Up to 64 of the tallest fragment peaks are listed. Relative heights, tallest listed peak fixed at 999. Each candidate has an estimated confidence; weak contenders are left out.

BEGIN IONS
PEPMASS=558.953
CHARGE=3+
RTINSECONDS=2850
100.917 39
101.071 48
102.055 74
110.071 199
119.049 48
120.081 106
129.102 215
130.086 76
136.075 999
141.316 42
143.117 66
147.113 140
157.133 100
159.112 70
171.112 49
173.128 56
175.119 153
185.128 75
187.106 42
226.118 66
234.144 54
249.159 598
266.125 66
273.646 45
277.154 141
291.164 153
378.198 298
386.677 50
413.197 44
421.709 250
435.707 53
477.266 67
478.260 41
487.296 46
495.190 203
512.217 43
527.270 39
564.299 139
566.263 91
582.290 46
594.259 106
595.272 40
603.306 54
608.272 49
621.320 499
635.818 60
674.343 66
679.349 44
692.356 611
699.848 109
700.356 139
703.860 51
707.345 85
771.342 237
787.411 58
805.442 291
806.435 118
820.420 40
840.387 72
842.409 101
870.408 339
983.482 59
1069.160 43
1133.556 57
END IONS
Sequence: YLAGHNDVLAGSVSGSK
Match confidence: 0.99
Modified residues: none
Elemental formula: C72H115N21O25
Explained intensity: 72%
Bond coverage: 12 of 16
Measured neutral mass: 1673.837 Da
Fragment matches: imm. H at 110.071; y1-H2O at 129.102; y1-NH3 at 130.086; imm. Y at 136.075; y1 at 147.113; LA-CO internal at 157.133; SV-CO internal at 159.112; LA internal at 185.128; SV internal at 187.106; y2 at 234.144; a2 at 249.159; AGH internal at 266.125; y6-H2O(2+) at 273.646; b2 at 277.154; y3 at 291.164; y4 at 378.198; b8(2+) at 435.707; y5 at 477.266; y6 at 564.299; y7-H2O at 603.306; y7 at 621.320; y13(2+) at 635.818; y8-H2O at 674.343; y8 at 692.356; y15(2+) at 699.848; y15(2+) 13C at 700.356; b7 at 771.342; y9 at 805.442; a8 at 842.409; b8 at 870.408; b9 at 983.482

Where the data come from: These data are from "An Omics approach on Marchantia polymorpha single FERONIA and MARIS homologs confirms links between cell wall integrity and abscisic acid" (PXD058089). The sample was obtained from Marchantia polymorpha. Experimental condition: run type: fraction series; material: thallus with rhizoids; pooled conditions: Tak-1, Tak-2, Mpfer-1, Mpmri-1; extract: strong cation exchange fractionation; fraction: SCX fraction 8. Protease: trypsin. Acquisition details: instrument Q Exactive Plus, fragmentation HCD.